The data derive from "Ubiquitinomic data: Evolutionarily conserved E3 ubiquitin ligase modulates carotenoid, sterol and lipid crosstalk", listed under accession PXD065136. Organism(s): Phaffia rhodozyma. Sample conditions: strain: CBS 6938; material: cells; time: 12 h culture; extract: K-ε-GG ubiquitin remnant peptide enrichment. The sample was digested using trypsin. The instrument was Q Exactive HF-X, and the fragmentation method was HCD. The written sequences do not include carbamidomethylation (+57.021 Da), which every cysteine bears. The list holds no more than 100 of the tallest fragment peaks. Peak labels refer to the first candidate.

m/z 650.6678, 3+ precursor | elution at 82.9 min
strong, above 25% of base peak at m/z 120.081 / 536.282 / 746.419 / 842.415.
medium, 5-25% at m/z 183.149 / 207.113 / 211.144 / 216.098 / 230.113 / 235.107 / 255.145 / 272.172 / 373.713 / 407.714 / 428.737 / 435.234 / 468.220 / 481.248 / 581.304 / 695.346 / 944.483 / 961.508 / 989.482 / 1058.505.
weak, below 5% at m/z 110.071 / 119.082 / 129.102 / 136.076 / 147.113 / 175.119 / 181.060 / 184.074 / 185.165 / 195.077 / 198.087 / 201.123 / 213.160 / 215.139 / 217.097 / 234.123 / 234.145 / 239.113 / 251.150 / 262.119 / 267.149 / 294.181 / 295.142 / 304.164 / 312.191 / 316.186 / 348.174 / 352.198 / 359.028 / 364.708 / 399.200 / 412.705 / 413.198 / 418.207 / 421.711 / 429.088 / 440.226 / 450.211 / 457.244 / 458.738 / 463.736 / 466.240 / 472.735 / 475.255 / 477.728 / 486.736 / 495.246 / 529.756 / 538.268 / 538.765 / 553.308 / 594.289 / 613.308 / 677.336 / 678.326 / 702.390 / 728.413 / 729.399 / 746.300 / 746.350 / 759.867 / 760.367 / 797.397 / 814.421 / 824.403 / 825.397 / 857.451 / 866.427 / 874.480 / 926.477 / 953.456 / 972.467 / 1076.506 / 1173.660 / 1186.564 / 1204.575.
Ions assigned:
ion	m/z
y1 +R	175.119
y2 +P	272.172
y3 +Y	435.234
y4 +T	536.282
y6 +PI	746.419
y6 2+	373.713
y7 +Q	874.480
y8 +S	961.508
b2 +TQ	230.113
b4 +TH	468.220
b5 +L	581.304
b6 +N	695.346
b6 2+	348.174
b7 +F	842.415
b7 2+	421.711
b8 +F	989.482
b8 2+	495.246
b9 +S	1076.506
b9 2+	538.765
b10 +Q	1204.575
y2-NH3	255.145
y3-NH3	418.207
y6-H2O	728.413
y6-NH3	729.399
y6-H2O 2+	364.708
y7-NH3	857.451
y7-H2O 2+	428.737
y8-NH3	944.483
b4-H2O	450.211
b6-H2O	677.336
b6-NH3	678.326
b7-H2O	824.403
b7-H2O 2+	412.705
b7-NH3 2+	413.198
b8-NH3 2+	486.736
b9-H2O	1058.505
b9-H2O 2+	529.756
b10-H2O	1186.564
a4	440.226
a5	553.308
a7	814.421
internal-PI-CO	183.149
internal-SQ-H2O	198.087
internal-FS-CO	207.113
internal-PI	211.144
internal-IT	215.139
internal-SQ	216.098
internal-FS-H2O	217.097
internal-NF-CO	234.123
internal-FS	235.107
internal-TH	239.113
internal-HL	251.150
internal-NF	262.119
internal-FF-CO	267.149
internal-PIT-H2O	294.181
internal-FF	295.142
internal-PIT	312.191
internal-THL	352.198
internal-THLN	466.240
internal-PITY	475.255
imm(H)	110.071
imm(F)	120.081
imm(Y)	136.076
Candidate: TQTHLNFFSQPITYPR
Confidence: 0.99
Other candidates: none
Modified residues: none | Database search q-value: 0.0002 | From protein: GTPase-activating protein (A0A0F7ST02) | Location: 114-129 | Precursor neutral mass: 1948.982 Da | Order not shown by the fragments: T1-Q2, T3-H4, P11-I12